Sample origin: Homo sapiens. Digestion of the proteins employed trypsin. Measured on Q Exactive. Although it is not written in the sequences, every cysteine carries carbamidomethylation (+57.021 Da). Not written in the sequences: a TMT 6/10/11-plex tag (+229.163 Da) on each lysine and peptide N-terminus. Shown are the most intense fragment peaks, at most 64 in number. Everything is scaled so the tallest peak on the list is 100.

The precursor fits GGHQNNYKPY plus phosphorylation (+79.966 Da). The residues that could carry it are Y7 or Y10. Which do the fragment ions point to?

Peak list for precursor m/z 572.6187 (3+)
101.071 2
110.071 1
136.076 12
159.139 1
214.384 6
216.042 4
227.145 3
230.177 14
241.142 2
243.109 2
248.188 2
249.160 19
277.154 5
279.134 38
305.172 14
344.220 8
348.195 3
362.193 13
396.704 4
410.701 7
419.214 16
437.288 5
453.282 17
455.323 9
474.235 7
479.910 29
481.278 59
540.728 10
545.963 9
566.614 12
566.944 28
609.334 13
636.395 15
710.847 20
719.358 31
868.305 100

The observation of y2 at 279.134, y3 at 636.395 and b8 2+ at 719.358 is consistent with Y7 and inconsistent with Y10. With the modification at Y7, the peptide reads GGHQNNY[Phospho]KPY.

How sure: 0.98
Identified fragments: 481.278 b3, 279.134 y2, 719.358 b8 2+, 566.944 precursor-NH3 3+, 710.847 b8-NH3 2+, 453.282 a3, 419.214 b6 2+, 636.395 y3, 305.172 b4 2+, 609.334 b4, 362.193 b5 2+, 136.076 immonium Y, 566.614 precursor-H2O 3+, 540.728 b7 2+, 455.323 internal KP, 344.220 b2, 410.701 b6-NH3 2+, 216.042 immonium Y(ph), 241.142 b3 2+, 243.109 internal QN, 101.071 immonium Q, 110.071 immonium H